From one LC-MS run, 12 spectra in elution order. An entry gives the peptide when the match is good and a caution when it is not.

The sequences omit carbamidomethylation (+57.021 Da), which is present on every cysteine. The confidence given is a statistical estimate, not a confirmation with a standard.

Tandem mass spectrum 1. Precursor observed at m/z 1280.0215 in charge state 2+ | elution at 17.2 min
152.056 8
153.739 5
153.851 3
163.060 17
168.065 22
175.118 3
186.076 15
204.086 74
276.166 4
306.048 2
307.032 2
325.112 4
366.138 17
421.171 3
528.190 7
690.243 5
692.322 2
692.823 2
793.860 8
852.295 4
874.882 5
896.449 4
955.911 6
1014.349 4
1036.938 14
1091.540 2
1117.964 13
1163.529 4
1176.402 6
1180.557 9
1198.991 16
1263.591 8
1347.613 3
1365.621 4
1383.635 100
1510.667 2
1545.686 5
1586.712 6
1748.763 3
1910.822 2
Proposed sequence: YEQLQNETR carrying about 1378 Da of N-glycan of unsettled composition
Estimated confidence: high, 90%
Could also be: -
Peak assignments:
m/z 175.12: y1
m/z 276.17: y2
m/z 421.17: b3
m/z 168.07: HexNAc-2H2O
m/z 186.08: HexNAc-H2O
m/z 204.09: HexNAc
m/z 366.14: HexHexNAc
m/z 528.19: Hex2HexNAc
m/z 692.32: Y1 2+
m/z 793.86: Y2 2+
m/z 874.88: Y3 2+
m/z 955.91: Y4 2+
m/z 1036.94: Y5 2+
m/z 1180.56: Y0
m/z 1383.64: Y1
m/z 1586.71: Y2
m/z 1748.76: Y3
m/z 1910.82: Y4
m/z 692.82: Y1 2+ iso1

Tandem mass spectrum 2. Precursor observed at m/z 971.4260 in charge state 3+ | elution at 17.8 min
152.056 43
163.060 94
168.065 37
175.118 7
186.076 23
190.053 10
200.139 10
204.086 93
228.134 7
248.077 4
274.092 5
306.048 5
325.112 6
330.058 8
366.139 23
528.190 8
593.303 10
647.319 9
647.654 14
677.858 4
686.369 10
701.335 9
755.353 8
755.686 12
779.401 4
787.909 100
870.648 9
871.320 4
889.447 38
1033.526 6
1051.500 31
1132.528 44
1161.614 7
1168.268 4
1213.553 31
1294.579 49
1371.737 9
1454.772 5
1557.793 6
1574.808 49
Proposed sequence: no peptide assigned

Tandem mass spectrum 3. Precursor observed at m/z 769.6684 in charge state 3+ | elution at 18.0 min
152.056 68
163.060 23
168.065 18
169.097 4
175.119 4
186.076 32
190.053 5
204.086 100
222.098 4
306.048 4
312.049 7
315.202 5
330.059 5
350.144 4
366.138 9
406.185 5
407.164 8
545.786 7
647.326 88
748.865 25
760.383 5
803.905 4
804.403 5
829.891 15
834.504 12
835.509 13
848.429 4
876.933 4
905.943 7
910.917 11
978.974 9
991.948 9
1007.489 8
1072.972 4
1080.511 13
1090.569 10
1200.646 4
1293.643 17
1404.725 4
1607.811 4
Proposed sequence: KN(+1216.42)ITLDCAR
Estimated confidence: high, 90%
Could also be: -
Peak assignments:
m/z 175.12: y1
m/z 406.19: y3
m/z 848.43: y7
m/z 168.07: HexNAc-2H2O
m/z 186.08: HexNAc-H2O
m/z 204.09: HexNAc
m/z 366.14: HexHexNAc
m/z 545.79: Y0 2+
m/z 647.33: Y1 2+
m/z 748.87: Y2 2+
m/z 829.89: Y3 2+
m/z 910.92: Y4 2+
m/z 991.95: Y5 2+
m/z 1090.57: Y0
m/z 1293.64: Y1

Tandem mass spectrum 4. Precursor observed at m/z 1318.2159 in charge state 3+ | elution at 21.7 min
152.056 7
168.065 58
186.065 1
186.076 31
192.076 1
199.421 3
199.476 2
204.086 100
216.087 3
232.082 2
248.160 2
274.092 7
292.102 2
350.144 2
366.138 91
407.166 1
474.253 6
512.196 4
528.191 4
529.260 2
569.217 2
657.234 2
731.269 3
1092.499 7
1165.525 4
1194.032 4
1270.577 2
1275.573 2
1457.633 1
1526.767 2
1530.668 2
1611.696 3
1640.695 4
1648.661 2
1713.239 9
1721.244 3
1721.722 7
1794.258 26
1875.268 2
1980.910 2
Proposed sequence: no reliable match

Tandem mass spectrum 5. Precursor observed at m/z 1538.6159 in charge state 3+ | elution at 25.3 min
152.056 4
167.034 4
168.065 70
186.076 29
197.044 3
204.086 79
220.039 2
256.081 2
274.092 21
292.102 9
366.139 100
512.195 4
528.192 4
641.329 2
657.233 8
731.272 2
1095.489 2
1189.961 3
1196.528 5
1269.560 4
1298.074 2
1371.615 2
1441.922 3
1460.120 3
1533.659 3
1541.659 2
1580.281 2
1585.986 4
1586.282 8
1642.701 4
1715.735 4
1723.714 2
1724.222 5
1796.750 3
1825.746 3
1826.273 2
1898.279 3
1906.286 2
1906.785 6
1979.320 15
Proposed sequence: unassigned

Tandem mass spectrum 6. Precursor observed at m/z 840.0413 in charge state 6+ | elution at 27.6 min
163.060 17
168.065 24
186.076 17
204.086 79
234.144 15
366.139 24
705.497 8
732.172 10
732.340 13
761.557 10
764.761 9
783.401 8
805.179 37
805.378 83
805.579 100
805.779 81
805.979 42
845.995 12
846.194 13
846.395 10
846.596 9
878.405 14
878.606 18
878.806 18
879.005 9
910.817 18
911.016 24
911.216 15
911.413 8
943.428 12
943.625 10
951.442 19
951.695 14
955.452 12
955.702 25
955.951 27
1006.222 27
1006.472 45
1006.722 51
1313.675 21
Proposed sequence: none found

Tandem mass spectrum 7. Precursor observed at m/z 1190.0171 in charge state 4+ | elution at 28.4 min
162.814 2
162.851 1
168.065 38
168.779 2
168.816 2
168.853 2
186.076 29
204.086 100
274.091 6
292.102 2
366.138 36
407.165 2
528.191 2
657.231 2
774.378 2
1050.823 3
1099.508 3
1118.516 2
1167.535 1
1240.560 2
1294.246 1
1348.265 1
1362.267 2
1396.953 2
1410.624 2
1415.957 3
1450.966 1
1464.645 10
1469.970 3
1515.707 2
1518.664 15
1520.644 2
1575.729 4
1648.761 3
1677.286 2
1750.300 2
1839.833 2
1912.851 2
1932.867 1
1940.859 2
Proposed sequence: not identified

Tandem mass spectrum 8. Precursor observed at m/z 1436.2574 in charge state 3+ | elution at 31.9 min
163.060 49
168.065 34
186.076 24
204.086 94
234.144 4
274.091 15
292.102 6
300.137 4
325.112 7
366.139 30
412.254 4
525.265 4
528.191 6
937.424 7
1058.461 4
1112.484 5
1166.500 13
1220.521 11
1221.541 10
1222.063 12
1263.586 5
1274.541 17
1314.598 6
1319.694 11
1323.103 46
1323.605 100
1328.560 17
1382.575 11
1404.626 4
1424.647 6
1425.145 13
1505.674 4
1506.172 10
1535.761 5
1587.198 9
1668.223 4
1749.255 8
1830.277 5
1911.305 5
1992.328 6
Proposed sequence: MSVCTDNVTDLRIPEGESGFSK plus an N-glycan near 1865 Da; its composition is open
Estimated confidence: high, 90%
Could also be: -
Peak assignments:
m/z 234.14: y2
m/z 525.27: y5
m/z 937.42: y9
m/z 1319.69: y12
m/z 1535.76: y14
m/z 300.14: b3-H2O
m/z 168.07: HexNAc-2H2O
m/z 186.08: HexNAc-H2O
m/z 204.09: HexNAc
m/z 366.14: HexHexNAc
m/z 528.19: Hex2HexNAc
m/z 1323.10: Y1 2+
m/z 1424.65: Y2 2+
m/z 1505.67: Y3 2+
m/z 1323.61: Y1 2+ iso1
m/z 1425.15: Y2 2+ iso1
m/z 1506.17: Y3 2+ iso1

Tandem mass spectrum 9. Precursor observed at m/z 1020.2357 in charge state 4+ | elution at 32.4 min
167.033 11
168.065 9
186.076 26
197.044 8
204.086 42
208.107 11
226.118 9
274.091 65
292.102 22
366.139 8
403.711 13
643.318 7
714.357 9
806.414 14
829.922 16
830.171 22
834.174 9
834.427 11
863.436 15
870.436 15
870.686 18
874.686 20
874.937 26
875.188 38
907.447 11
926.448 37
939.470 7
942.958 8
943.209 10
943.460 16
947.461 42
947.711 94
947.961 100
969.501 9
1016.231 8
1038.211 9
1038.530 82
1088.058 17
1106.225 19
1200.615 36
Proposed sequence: unassigned

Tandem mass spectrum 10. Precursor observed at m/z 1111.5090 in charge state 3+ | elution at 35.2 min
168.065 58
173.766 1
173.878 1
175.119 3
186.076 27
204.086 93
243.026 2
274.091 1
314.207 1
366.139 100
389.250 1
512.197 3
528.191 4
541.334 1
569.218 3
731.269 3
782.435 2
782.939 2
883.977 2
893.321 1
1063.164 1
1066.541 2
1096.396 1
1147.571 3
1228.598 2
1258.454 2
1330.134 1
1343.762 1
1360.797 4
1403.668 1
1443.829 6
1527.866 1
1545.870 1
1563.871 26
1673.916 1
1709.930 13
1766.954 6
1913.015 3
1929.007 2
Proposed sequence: VITVQVAN(+1971.72)FTLR
Estimated confidence: high, 90%
Could also be: -
Peak assignments:
m/z 175.12: y1
m/z 389.25: y3
m/z 314.21: b3
m/z 541.33: b5
m/z 168.07: HexNAc-2H2O
m/z 186.08: HexNAc-H2O
m/z 204.09: HexNAc
m/z 366.14: HexHexNAc
m/z 512.20: HexHexNAcFuc
m/z 528.19: Hex2HexNAc
m/z 782.44: Y1 2+
m/z 883.98: Y2 2+
m/z 1360.80: Y0
m/z 1563.87: Y1
m/z 1709.93: Y1+Fuc
m/z 1766.95: Y2
m/z 1913.02: Y2+Fuc
m/z 1929.01: Y3
m/z 782.94: Y1 2+ iso1

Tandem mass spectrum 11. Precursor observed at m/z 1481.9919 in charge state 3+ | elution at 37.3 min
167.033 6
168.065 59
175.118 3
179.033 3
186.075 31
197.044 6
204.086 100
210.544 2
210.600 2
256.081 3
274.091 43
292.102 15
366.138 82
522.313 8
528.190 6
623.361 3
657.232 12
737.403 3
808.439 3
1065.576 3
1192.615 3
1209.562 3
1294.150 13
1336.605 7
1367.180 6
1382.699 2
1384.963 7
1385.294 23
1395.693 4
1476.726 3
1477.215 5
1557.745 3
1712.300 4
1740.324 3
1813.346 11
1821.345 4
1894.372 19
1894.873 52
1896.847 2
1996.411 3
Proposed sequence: none found

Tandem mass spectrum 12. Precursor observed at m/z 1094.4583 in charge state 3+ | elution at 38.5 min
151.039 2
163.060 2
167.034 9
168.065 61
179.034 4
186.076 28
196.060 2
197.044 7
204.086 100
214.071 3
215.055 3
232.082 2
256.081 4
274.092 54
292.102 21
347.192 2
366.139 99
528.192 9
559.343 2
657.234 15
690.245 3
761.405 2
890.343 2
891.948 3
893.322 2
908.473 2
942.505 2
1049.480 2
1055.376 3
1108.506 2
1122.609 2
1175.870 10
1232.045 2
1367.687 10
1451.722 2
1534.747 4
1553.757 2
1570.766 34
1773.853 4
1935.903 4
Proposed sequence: N(+1913.68)MTLFSDLVAEK
Estimated confidence: high, 90%
Could also be: -
Peak assignments:
m/z 347.19: y3
m/z 559.34: y5
m/z 761.41: y7
m/z 908.47: y8
m/z 1122.61: y10
m/z 168.07: HexNAc-2H2O
m/z 186.08: HexNAc-H2O
m/z 204.09: HexNAc
m/z 274.09: NeuAc-H2O
m/z 292.10: NeuAc
m/z 366.14: HexHexNAc
m/z 528.19: Hex2HexNAc
m/z 657.23: HexHexNAcNeuAc
m/z 1049.48: Y4 2+
m/z 1367.69: Y0
m/z 1570.77: Y1
m/z 1773.85: Y2
m/z 1935.90: Y3

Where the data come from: The enzyme used for digestion was trypsin. MS2 fragmentation method: HCD.